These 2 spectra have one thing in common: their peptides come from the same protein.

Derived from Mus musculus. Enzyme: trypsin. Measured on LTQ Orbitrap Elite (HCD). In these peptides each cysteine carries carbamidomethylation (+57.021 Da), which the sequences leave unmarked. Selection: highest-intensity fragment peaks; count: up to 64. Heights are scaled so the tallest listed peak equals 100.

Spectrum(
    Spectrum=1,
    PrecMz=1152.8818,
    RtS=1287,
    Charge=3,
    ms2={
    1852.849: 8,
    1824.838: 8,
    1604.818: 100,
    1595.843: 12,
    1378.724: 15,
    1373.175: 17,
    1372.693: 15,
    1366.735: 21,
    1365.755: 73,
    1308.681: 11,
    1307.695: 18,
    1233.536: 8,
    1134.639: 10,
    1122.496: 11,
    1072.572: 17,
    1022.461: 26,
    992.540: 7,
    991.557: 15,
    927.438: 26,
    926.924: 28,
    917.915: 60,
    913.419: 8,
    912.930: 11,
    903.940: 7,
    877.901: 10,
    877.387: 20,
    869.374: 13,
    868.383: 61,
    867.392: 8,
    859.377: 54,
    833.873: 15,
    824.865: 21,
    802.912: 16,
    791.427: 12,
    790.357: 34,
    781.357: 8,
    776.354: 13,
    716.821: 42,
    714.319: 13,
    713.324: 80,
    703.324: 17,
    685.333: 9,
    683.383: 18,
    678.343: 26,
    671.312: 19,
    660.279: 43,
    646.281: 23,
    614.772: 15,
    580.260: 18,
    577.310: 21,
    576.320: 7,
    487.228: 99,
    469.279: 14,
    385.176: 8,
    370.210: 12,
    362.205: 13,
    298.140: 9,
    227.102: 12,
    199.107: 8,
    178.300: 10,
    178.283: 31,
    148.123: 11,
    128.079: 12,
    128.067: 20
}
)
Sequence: ASRGDPEPPDHCLFSSVPEASTQSLLTSQSQK [99%]
Peak labels: 362.205 (y3); 678.343 (y6); 791.427 (y7); 991.557 (y9); 1307.695 (y12); 1378.724 (y13); 1604.818 (y15); 802.912 (y15^2); 487.228 (b5); 713.324 (b7); 1022.461 (b10); 580.260 (b11^2); 660.279 (b12^2); 716.821 (b13^2); 790.357 (b14^2); 833.873 (b15^2); 877.387 (b16^2); 1852.849 (b17); 926.924 (b17^2); 781.357 (b14-H2O^2); 824.865 (b15-H2O^2); 868.383 (b16-H2O^2); 917.915 (b17-H2O^2); 685.333 (a7); 1824.838 (a17); 199.107 (internal PE-CO); 227.102 (internal PE); 298.140 (internal PEA); 385.176 (internal PEAS)

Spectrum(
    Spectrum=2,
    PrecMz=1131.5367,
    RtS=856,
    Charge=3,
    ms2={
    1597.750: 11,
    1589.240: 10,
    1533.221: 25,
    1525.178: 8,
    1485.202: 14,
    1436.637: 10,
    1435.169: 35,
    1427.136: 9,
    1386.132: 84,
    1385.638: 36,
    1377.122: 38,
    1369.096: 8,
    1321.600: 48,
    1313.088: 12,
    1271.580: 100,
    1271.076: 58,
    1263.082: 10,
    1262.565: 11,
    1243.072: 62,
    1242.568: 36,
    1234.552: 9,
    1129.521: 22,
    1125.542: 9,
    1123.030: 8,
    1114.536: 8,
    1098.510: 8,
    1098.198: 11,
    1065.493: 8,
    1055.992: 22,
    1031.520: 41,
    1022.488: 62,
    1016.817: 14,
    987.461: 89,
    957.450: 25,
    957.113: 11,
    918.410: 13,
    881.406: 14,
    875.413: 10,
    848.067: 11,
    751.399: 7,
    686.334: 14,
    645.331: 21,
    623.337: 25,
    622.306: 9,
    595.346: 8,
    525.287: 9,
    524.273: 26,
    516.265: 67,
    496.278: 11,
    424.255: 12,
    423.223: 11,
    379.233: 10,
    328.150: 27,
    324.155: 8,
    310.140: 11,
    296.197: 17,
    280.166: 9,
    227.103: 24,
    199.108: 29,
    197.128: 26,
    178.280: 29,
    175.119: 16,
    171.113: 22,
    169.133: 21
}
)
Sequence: TPEPVVQTGPEFHPSTSTEQPDTREPSSQAR [99%]
Peak labels: 175.119 (y1); 645.331 (y6); 1031.520 (y9); 516.265 (y9^2); 622.306 (y11^2); 686.334 (y12^2); 987.461 (y18^2); 1055.992 (y19^2); 1129.521 (y20^2); 1242.568 (y22^2); 1271.076 (y23^2); 1321.600 (y24^2); 1385.638 (y25^2); 1435.169 (y26^2); 1533.221 (y28^2); 1022.488 (y28^3); 1597.750 (y29^2); 199.108 (b2); 328.150 (b3); 524.273 (b5); 623.337 (b6); 751.399 (b7); 1262.565 (y23-NH3^2); 1313.088 (y24-NH3^2); 1377.122 (y25-NH3^2); 1589.240 (y29-NH3^2); 310.140 (b3-H2O); 171.113 (a2); 496.278 (a5); 595.346 (a6); 1125.542 (prec-H2O^3); 169.133 (internal PV-CO); 197.128 (internal PV); 227.103 (internal PE); 296.197 (internal PVV); 324.155 (internal PEP); 423.223 (internal PEPV); 424.255 (internal PVVQ); 1243.072 (y22^2+i); 1271.580 (y23^2+i); 1386.132 (y25^2+i)

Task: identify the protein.
Mediator of DNA damage checkpoint protein 1 (Mdc1, Q5PSV9).